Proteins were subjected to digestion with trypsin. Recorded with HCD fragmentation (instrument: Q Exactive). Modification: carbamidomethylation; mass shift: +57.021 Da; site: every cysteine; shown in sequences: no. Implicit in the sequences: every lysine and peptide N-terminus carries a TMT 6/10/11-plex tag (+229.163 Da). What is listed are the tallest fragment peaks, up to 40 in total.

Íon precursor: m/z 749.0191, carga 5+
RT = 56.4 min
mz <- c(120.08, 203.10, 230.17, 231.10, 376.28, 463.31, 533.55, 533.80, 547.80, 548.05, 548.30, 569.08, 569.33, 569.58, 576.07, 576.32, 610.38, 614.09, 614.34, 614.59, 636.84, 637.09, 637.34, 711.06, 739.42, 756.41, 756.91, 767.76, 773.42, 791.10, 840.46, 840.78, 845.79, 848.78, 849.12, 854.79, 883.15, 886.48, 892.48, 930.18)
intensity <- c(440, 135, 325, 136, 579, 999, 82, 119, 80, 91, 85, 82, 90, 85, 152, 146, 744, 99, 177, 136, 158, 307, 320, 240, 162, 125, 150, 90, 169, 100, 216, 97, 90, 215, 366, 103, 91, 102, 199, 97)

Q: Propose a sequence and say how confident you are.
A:
- EISVDEKHDFKDGICTLLITEFSK, 0.99

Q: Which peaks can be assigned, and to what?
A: {"y1 +K": 376.28, "y2 +S": 463.31, "y3 +F": 610.38, "y4 +E": 739.42, "y5 +T": 840.46, "b5": 773.42, "b9^2": 756.41, "b12^3 +FKD": 711.06, "b14^3 +GI": 767.76, "b16^3 +CT": 854.79, "b17^3 +L": 892.48, "b18^3 +L": 930.18, "int(TE-28)": 203.10, "int(TE)": 231.10, "Imm-F": 120.08, "tag ion": 230.17, "b9^2 iso1": 756.91}

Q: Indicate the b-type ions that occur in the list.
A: b5, b9, b12, b14, b16, b17 and b18.